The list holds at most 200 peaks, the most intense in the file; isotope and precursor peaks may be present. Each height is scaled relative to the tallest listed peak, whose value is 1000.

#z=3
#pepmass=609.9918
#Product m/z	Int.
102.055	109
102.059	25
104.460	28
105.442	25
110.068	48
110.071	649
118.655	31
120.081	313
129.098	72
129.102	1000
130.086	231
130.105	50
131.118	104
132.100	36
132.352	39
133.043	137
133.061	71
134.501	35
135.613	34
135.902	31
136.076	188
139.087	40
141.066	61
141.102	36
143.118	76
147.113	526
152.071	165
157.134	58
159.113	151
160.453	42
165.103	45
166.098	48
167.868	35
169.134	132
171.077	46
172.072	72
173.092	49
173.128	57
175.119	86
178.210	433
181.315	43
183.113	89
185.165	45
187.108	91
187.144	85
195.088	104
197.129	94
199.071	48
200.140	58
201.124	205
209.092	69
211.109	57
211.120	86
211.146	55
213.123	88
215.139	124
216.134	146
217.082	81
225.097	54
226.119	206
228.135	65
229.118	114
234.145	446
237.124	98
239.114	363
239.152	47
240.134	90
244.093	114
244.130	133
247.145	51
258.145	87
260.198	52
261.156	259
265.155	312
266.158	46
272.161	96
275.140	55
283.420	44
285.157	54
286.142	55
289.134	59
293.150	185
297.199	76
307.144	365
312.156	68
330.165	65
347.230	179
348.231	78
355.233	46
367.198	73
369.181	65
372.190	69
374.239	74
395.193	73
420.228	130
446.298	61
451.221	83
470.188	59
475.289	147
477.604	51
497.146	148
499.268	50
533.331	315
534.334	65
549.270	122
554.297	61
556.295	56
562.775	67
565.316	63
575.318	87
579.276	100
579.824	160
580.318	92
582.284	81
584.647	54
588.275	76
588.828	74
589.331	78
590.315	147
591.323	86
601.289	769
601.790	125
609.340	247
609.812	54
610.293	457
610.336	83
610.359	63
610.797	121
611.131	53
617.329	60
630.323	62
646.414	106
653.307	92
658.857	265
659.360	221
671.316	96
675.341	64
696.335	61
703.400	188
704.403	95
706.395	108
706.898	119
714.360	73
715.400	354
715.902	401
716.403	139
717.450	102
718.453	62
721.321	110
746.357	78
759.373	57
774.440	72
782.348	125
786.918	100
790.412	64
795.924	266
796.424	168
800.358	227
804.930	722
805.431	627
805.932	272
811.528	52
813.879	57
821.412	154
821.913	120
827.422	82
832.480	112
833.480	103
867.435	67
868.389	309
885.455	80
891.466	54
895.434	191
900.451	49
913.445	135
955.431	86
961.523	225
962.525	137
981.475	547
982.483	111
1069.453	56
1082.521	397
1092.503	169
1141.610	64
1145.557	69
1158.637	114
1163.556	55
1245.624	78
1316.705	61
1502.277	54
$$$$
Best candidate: unknown
Precursor neutral mass: 1826.954 Da

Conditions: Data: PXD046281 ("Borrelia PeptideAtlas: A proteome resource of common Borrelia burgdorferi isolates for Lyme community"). The biological material was derived from Borreliella burgdorferi. Sample conditions: run type: fraction series; strain: B31-5A4; extract: total proteome, high pH reversed-phase fractionation; fraction: fraction 13.